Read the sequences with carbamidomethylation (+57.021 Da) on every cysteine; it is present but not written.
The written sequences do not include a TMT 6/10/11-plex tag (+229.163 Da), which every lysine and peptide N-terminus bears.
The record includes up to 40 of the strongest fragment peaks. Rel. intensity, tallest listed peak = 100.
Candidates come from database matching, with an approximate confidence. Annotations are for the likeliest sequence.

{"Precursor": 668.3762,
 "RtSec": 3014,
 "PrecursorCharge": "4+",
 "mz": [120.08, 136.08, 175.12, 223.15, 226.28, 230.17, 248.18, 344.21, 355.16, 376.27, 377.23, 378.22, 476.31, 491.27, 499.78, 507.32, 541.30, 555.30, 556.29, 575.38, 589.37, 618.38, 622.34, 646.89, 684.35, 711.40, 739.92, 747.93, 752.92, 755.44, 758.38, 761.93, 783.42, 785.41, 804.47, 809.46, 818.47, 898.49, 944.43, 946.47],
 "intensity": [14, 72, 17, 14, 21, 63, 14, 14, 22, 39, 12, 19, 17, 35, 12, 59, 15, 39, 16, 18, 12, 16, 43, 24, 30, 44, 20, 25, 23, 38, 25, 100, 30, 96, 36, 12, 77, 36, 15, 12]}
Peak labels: 376.27 -> y1, 507.32 -> y2, 622.34 -> y3, 785.41 -> y4, 898.49 -> y5, 476.31 -> b2, 575.38 -> b3, 589.37 -> b7^2, 646.89 -> b8^2, 711.40 -> b9^2, 761.93 -> b10^2, 818.47 -> b11^2, 752.92 -> b10-H2O^2, 809.46 -> b11-H2O^2, 120.08 -> immonium F, 136.08 -> immonium Y, 230.17 -> cleaved tag
Top candidate: FVVTGSKDETIHIYDMK - high, 99%
Modifications: only the fixed ones
Molecular formula: C113[13C]12H199N24[15N]3O34S
Calculated monoisotopic mass: 2669.4707 Da
Precursor mass error: +1.9 ppm
Explained intensity: 60%
Protein match: p21-activated protein kinase-interacting protein 1 (PAK1IP1, Q9NWT1)
Precursor neutral mass: 2669.476 Da

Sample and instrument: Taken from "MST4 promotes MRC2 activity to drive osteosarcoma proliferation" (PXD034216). The sample derives from Homo sapiens. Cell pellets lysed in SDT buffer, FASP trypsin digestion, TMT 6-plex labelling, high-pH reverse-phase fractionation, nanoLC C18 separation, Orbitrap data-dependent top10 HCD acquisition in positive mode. The enzyme used for digestion was trypsin. Spectra from Orbitrap Fusion, fragmentation method HCD.